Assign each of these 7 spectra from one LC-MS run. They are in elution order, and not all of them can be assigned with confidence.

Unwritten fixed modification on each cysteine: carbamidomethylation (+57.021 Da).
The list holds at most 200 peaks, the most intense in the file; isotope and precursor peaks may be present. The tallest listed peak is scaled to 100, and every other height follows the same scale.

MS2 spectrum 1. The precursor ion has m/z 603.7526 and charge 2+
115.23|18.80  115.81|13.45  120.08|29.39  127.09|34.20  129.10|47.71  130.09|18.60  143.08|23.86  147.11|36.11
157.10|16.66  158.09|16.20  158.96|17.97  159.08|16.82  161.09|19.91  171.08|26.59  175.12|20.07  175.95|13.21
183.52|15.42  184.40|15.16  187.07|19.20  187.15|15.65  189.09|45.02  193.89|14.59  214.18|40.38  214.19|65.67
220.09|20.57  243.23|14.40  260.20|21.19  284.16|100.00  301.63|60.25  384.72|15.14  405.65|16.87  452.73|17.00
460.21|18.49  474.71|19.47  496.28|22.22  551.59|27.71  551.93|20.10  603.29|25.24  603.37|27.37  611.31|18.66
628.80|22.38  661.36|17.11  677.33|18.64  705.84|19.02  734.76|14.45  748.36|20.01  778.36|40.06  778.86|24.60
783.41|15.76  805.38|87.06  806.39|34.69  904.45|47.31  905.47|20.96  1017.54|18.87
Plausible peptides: unidentified

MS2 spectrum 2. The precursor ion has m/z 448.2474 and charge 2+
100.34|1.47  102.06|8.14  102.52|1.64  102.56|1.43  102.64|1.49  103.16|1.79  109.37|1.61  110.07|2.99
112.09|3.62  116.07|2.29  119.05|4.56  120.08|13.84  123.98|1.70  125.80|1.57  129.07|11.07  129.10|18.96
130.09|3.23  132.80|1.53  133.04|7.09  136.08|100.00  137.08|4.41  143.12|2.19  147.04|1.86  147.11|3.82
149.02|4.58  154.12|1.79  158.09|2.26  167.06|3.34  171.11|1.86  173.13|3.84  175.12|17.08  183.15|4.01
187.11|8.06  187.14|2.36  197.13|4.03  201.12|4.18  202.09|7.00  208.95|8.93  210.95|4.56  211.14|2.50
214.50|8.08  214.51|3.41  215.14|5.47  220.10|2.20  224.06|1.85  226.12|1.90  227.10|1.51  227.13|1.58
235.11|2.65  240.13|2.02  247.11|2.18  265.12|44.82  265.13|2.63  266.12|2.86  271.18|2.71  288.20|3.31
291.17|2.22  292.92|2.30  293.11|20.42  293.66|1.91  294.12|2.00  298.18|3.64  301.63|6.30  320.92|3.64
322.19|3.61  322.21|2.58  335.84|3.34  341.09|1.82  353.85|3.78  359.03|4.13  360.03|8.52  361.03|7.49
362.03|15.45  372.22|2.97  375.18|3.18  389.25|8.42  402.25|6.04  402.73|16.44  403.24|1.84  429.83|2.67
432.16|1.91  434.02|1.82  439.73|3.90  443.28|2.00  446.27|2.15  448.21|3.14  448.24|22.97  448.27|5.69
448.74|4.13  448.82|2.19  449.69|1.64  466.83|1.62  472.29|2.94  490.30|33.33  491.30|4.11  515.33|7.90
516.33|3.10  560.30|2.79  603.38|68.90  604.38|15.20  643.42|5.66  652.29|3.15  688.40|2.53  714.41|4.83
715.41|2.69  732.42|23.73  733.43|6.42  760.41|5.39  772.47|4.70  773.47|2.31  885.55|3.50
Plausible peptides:
1) YEITTLR (very strong, 98%)
Calculated mass: 894.4811 Da
Precursor error: -0.9 ppm
Backbone bonds with an ion: 6 of 6
Assigned peaks: {"175.12": "y1", "288.20": "y2", "389.25": "y3", "490.30": "y4", "603.38": "y5", "732.42": "y6", "293.11": "b2", "158.09": "y1-NH3", "271.18": "y2-NH3", "372.22": "y3-NH3", "472.29": "y4-H2O", "714.41": "y6-H2O", "265.12": "a2", "187.14": "int(IT-CO)", "197.13": "int(IT-H2O)", "215.14": "int(IT)", "102.06": "imm E", "112.09": "imm R-NH3", "136.08": "imm Y", "137.08": "imm Y 13C", "266.12": "a2 13C", "294.12": "b2 13C", "491.30": "y4 13C", "604.38": "y5 13C", "715.41": "y6-H2O 13C", "733.43": "y6 13C"}

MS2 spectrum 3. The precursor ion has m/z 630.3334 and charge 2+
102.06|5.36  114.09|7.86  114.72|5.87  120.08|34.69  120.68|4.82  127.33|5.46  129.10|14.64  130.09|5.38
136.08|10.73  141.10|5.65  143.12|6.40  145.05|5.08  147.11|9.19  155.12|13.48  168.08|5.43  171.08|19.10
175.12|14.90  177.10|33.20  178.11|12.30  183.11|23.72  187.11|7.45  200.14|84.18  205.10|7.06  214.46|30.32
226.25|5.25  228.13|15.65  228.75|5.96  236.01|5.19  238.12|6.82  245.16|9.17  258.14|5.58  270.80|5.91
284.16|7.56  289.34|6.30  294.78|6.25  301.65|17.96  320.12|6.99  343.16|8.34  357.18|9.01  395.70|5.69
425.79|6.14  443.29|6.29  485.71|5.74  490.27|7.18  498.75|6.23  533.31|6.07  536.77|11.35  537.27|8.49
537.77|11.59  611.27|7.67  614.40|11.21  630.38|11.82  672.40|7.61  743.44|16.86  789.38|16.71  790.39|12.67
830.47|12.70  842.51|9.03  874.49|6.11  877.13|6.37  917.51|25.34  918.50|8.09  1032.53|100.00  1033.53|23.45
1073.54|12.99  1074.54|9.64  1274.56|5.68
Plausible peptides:
1) NIDSSENVIIR (strong, 95%)
Calculated mass: 1258.6517 Da
Precursor error: +0.4 ppm
Backbone bonds with an ion: 6 of 10
Assigned peaks: {"175.12": "y1", "614.40": "y5", "743.44": "y6", "830.47": "y7", "917.51": "y8", "1032.53": "y9", "228.13": "b2", "343.16": "b3", "200.14": "a2", "102.06": "imm E", "1033.53": "y9 13C"}

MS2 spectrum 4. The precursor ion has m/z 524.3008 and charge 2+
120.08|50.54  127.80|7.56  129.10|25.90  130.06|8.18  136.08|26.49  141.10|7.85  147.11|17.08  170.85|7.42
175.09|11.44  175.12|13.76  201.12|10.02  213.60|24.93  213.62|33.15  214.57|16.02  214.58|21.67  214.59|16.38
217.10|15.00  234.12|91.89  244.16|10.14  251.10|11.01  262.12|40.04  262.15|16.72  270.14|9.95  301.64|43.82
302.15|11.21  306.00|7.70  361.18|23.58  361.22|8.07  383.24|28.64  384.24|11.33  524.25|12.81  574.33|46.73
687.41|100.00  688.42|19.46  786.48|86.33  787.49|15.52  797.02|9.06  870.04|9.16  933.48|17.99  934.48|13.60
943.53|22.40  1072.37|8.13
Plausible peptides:
1) NFVINVVSR (strong, 90%)
Calculated mass: 1046.5873 Da
Precursor error: -0.2 ppm
Backbone bonds with an ion: 6 of 8
Assigned peaks: {"175.12": "y1", "262.15": "y2", "361.22": "y3", "574.33": "y5", "687.41": "y6", "786.48": "y7", "262.12": "b2", "361.18": "b3", "234.12": "a2", "120.08": "imm F", "688.42": "y6 13C", "787.49": "y7 13C"}

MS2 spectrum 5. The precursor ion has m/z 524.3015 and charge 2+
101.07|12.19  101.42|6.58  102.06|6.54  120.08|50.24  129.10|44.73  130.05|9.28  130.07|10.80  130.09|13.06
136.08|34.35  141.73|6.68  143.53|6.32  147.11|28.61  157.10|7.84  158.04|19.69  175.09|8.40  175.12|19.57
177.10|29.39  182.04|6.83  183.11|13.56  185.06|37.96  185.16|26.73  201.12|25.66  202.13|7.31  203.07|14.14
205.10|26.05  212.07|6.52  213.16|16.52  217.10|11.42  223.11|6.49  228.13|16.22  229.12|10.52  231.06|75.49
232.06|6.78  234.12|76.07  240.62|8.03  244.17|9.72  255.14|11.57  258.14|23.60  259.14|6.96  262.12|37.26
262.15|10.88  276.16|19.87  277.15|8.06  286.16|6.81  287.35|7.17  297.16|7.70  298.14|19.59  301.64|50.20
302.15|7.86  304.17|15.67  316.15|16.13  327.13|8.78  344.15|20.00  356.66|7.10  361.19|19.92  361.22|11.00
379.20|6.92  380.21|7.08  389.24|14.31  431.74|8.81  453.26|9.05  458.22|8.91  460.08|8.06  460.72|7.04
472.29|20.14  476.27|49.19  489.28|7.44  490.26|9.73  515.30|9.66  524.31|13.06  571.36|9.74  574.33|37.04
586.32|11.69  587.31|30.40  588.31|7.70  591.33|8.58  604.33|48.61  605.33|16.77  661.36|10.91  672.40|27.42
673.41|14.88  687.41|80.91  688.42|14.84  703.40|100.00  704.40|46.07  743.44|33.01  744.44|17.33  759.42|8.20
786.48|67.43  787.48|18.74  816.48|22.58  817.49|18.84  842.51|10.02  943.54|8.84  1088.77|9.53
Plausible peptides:
1) NFVINVVSR (strong, 85%)
2) none of these (very weak, 15%)
Calculated mass: 1046.5873 Da
Precursor error: +1.1 ppm
Backbone bonds with an ion: 6 of 8
Assigned peaks: {"175.12": "y1", "262.15": "y2", "361.22": "y3", "574.33": "y5", "687.41": "y6", "786.48": "y7", "262.12": "b2", "361.19": "b3", "234.12": "a2", "515.30": "prec-H2O²⁺", "120.08": "imm F", "688.42": "y6 13C", "787.48": "y7 13C"}

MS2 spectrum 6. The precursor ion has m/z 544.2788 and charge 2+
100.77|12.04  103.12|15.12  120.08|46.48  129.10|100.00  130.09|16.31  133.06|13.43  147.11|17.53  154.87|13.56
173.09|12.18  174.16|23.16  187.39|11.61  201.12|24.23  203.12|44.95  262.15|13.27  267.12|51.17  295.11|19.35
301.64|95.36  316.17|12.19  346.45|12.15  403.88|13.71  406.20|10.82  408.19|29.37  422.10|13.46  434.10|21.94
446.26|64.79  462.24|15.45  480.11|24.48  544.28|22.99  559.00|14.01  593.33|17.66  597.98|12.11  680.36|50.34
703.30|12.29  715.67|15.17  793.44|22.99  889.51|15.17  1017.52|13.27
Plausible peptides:
1) M[+15.9949]FLSFPTTK (strong, 90%)
Calculated mass: 1086.5420 Da
Precursor error: +1.0 ppm
Backbone bonds with an ion: 5 of 8
Assigned peaks: {"147.11": "y1", "446.26": "y4", "593.33": "y5", "680.36": "y6", "793.44": "y7", "295.11": "b2", "408.19": "b3", "129.10": "y1-H2O", "130.09": "y1-NH3", "462.24": "y8-NH3²⁺", "267.12": "a2", "120.08": "imm F"}

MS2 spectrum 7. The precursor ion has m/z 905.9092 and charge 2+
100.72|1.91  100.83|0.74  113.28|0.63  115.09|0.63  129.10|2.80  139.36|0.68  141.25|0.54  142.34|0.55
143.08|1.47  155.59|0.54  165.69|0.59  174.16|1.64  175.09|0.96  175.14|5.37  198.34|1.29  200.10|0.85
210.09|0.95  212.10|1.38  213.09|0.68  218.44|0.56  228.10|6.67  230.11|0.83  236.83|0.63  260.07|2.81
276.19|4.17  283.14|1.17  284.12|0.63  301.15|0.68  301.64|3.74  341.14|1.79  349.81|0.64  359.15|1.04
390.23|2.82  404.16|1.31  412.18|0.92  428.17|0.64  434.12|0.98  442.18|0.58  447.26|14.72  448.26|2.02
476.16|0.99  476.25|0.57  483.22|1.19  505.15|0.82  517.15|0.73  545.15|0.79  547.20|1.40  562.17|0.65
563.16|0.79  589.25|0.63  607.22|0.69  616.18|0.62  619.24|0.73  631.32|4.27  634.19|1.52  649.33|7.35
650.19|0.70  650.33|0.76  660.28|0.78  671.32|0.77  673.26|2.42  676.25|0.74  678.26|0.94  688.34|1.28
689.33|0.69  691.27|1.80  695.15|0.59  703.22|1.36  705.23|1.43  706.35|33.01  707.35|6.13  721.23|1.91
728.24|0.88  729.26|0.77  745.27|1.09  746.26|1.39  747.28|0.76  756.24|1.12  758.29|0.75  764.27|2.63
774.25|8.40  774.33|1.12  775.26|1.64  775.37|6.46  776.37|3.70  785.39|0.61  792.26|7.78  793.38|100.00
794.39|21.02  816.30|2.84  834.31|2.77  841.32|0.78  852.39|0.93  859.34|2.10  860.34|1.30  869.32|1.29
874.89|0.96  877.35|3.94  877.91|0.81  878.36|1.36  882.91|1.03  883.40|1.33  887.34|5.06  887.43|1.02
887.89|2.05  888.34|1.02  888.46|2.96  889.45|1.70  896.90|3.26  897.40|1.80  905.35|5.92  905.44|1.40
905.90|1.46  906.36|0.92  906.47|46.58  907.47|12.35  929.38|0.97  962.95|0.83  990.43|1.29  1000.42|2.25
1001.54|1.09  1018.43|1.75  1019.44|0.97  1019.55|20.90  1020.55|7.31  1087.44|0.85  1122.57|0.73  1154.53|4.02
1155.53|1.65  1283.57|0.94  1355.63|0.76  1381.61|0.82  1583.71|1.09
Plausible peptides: no peptide assigned

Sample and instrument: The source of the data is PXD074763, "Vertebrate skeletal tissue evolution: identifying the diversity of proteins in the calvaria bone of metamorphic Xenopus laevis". In terms of species, the sample is from Xenopus laevis. The study characterises the protein composition of calvaria (frontoparietal) bone from metamorphic Xenopus laevis tadpoles, to compare variation between sister proteins produced by gene duplication. Bone matrix proteins were extracted sequentially with guanidine (E1) and then EDTA (E2) and analysed by shotgun proteomics. Experimental condition: material: calvaria bone (frontoparietal); time: stage NF60 (metamorphic tadpole). Proteolytic enzyme: trypsin. Recorded with HCD fragmentation (instrument: Q Exactive HF-X).